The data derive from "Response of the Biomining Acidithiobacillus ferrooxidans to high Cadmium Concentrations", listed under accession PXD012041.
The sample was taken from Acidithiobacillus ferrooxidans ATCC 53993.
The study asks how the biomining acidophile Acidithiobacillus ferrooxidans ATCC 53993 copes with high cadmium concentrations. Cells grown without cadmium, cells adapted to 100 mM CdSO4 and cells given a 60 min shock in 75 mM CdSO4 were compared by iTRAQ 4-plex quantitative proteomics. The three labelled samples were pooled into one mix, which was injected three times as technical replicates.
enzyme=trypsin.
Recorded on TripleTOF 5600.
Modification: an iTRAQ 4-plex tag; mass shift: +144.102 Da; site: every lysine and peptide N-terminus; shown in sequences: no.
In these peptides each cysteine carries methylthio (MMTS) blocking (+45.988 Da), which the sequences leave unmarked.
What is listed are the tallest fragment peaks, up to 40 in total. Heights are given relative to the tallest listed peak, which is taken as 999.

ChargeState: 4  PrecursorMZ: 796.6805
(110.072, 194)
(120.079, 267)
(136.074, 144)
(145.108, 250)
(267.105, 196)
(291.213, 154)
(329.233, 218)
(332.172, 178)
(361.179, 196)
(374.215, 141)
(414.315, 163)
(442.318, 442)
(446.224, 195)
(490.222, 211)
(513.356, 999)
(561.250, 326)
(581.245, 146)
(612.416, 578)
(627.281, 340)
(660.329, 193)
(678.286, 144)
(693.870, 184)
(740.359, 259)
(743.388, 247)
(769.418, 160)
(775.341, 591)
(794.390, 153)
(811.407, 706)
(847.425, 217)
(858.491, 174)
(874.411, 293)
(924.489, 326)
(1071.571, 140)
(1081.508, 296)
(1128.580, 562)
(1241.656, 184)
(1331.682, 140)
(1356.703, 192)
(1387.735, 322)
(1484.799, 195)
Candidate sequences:
- IAIAVPPHNDVDVLTQDLGFIAIHEEGR [near certain, 99%]
Modifications: only the fixed ones
Theoretical neutral mass: 3182.6846 Da
Precursor mass error: +2.6 ppm
Intensity explained: 63%
Bonds covered: 15 of 27
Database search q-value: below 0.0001
Species: Acidithiobacillus ferrooxidans
Fragment assignments:
(110.072, 194) <immonium H>
(120.079, 267) <immonium F>
(136.074, 144) <none>
(145.108, 250) <cleaved tag>
(267.105, 196) <none>
(291.213, 154) <none>
(329.233, 218) <b2>
(332.172, 178) <internal-PPH>
(361.179, 196) <y3>
(374.215, 141) <none>
(414.315, 163) <a3>
(442.318, 442) <b3>
(446.224, 195) <none>
(490.222, 211) <y4>
(513.356, 999) <b4>
(561.250, 326) <none>
(581.245, 146) <none>
(612.416, 578) <b5>
(627.281, 340) <y5>
(660.329, 193) <none>
(678.286, 144) <internal-PHNDVD>
(693.870, 184) <b12++>
(740.359, 259) <y6>
(743.388, 247) <none>
(769.418, 160) <none>
(775.341, 591) <none>
(794.390, 153) <y7-NH3>
(811.407, 706) <y7>
(847.425, 217) <none>
(858.491, 174) <none>
(874.411, 293) <none>
(924.489, 326) <y8>
(1071.571, 140) <y9>
(1081.508, 296) <none>
(1128.580, 562) <y10>
(1241.656, 184) <y11>
(1331.682, 140) <none>
(1356.703, 192) <y12>
(1387.735, 322) <none>
(1484.799, 195) <none>